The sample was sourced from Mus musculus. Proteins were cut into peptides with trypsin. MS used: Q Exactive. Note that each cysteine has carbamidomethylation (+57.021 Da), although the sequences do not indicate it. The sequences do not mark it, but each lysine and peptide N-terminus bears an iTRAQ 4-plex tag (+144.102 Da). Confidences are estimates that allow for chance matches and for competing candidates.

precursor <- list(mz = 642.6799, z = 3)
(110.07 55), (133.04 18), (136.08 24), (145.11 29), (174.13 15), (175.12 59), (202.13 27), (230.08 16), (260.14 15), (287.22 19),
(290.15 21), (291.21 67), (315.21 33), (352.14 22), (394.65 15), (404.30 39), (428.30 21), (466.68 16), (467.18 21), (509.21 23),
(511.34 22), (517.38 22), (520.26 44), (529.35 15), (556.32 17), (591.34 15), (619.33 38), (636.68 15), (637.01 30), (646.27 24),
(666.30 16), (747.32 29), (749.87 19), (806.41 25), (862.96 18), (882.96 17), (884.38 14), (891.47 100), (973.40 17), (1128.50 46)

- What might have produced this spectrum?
  #1 GLLTLRPFHTHSCSR (confidence 99%)

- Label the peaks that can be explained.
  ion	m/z
y1	175.12
H immonium	110.07
y9	1128.50
b2	315.21
precursor-NH3³⁺	637.01
intact tag	145.11
y6	747.32
b1	202.13
y13²⁺	806.41
y5	646.27
y4	509.21
b4-H2O	511.34
b3	428.30
a2	287.22
y12²⁺	749.87
C(cam) immonium	133.04
y14²⁺	862.96
a1	174.13
precursor-H2O³⁺	636.68
b4	529.35
y7	884.38

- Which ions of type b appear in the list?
  b1, b2, b3 and b4.

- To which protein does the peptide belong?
  Phosphoethanolamine/phosphocholine phosphatase (Phospho1, Q8R2H9), residues 156 to 170.